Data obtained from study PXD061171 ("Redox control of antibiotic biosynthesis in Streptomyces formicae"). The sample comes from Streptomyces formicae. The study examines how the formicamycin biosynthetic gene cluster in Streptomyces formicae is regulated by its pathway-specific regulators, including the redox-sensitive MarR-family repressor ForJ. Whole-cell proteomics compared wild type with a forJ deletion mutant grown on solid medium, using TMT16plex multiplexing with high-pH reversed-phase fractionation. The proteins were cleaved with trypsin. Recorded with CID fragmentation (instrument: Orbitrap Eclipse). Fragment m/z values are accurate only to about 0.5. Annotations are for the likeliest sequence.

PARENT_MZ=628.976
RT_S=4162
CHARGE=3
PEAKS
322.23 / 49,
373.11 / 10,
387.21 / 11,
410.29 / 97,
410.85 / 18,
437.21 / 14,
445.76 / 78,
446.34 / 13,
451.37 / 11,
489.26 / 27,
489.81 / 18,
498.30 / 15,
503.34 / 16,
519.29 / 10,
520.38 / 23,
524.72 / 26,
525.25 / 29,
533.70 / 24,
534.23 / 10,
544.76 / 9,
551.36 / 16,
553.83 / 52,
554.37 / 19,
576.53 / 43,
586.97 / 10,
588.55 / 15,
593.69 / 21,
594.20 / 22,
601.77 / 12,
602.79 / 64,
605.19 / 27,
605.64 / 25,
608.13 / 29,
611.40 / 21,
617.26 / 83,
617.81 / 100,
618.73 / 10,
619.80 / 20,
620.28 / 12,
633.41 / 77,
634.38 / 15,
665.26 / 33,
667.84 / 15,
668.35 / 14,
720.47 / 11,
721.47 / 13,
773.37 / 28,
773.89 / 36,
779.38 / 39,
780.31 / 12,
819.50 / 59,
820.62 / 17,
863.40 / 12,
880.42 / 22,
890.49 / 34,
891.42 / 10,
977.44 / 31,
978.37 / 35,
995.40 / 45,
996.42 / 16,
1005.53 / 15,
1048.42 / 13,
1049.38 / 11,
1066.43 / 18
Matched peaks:
y2: 322.23
y3: 437.21
y4: 551.36
y5: 665.26
y6: 779.38
y7: 880.42
y8: 995.40
y8++: 498.30
y9: 1066.43
y9++: 533.70
b3: 520.38
b4: 633.41
b5: 819.50
b6: 890.49
b7: 1005.53
b8++: 553.83
b10++: 667.84
y7-NH3: 863.40
b4 isotope: 634.38
y6 isotope: 780.31
b5 isotope: 820.62
b6 isotope: 891.42
y8 isotope: 996.42
Proposed sequence: [+304.2071]-GTGLWADTNNNDFR (firm, 99%)
Molecular formula: C75[13C]7H122N22[15N]2O27 | Calculated monoisotopic mass: 1883.9087 Da | Matched intensity: 36% | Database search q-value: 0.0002 | Observed mass: 1883.906 Da | Stretches of unproven order: G1-G3, F13-R14